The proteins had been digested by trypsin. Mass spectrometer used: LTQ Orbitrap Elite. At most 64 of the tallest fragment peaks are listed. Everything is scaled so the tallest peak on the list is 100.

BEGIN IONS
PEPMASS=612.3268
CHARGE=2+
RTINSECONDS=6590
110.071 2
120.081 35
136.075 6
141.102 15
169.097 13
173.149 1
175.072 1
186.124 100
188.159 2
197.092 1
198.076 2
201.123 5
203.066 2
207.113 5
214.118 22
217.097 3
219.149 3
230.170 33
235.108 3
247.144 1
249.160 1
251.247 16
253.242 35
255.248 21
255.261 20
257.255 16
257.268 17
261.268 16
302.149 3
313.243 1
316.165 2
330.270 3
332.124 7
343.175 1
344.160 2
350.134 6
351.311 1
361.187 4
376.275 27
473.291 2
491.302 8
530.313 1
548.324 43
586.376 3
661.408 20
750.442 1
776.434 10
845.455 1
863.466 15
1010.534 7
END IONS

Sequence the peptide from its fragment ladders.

The precursor at m/z 612.3268 with charge 2+ has a neutral mass of 1222.639 Da.

Reading from the C-terminal end, the y series starts at water plus a proton (19.018):
y1 376.275: +357.257 = K(+229.16)
y2 491.302: +115.027 = D
y3 548.324: +57.022 = G
y4 661.408: +113.084 = L/I
y5 776.434: +115.026 = D
y6 863.466: +87.032 = S
y7 1010.534: +147.068 = F
From the final y ion to the whole peptide (MH+): 213.11 = tentatively G + R, or N + V, order unknown

For the b series, read from the N-terminus and start from a proton (1.007):
b2 214.118: +213.111 = tentatively G + R, or N + V, order unknown
b3 361.187: +147.069 = F

From these steps alone: [213.111 Da]FSDLGDK[TMT6plex]. I and L are not distinguished.

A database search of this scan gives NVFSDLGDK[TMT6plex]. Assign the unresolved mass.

213.111 Da is NV, whose residues add up to 213.111.
Whole peptide: calculated 1222.640 Da, measured 1222.639.

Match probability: 99%
Marked peaks: 120.081 [imm F], 175.072 [SD-CO internal], 186.124 [a2], 197.092 [b2-NH3], 203.066 [SD internal], 207.113 [FS-CO internal], 214.118 [b2], 217.097 [FS-H2O internal], 219.149 [VF-CO internal], 230.170 [intact tag], 235.108 [FS internal], 247.144 [VF internal], 332.124 [FSD-H2O internal], 343.175 [b3-H2O], 344.160 [b3-NH3], 350.134 [FSD internal], 361.187 [b3], 376.275 [y1], 473.291 [y2-H2O], 491.302 [y2], 530.313 [y3-H2O], 548.324 [y3], 661.408 [y4], 776.434 [y5], 845.455 [y6-H2O], 863.466 [y6], 1010.534 [y7]